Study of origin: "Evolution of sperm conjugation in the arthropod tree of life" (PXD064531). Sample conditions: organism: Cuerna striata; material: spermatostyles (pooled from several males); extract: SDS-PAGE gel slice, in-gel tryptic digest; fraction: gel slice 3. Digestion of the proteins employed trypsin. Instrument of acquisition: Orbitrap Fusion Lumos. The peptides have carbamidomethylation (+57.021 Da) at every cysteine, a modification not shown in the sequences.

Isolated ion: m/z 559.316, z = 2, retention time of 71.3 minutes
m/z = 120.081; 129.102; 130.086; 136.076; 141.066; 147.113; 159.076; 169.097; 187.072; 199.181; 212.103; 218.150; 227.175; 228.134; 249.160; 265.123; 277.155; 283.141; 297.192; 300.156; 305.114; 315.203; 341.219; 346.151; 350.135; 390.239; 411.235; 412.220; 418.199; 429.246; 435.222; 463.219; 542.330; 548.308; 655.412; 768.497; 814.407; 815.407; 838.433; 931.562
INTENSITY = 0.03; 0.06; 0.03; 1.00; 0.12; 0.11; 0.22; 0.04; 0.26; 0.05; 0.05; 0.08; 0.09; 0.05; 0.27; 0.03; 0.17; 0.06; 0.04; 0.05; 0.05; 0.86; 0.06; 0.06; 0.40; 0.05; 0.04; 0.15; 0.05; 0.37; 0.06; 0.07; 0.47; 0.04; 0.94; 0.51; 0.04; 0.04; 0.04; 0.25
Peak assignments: y1 at 147.113 | y2 at 218.150 | y3 at 315.203 | y4 at 429.246 | y5 at 542.330 | y6 at 655.412 | y7 at 768.497 | y8 at 931.562 | b2 at 187.072 | b3 at 350.135 | b4 at 463.219 | y1-H2O at 129.102 | y1-NH3 at 130.086 | y3-H2O at 297.192 | y4-H2O at 411.235 | y4-NH3 at 412.220 | a2 at 159.076 | a4 at 435.222 | int(PA) at 169.097 | int(LL-CO) at 199.181 | int(NP) at 212.103 | int(LL) at 227.175 | int(LN) at 228.134 | int(YL-CO) at 249.160 | int(YL) at 277.155 | int(NPA) at 283.141 | int(LLN) at 341.219 | int(YLL) at 390.239 | imm(Y) at 136.076
Peptide matches:
#1 GEYLLLNPAK 0.99
Share of listed intensity explained: 93%
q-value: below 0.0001
From protein: L-2-hydroxyglutarate dehydrogenase, mitochondrial (g.32141, A0A1B6GLC0)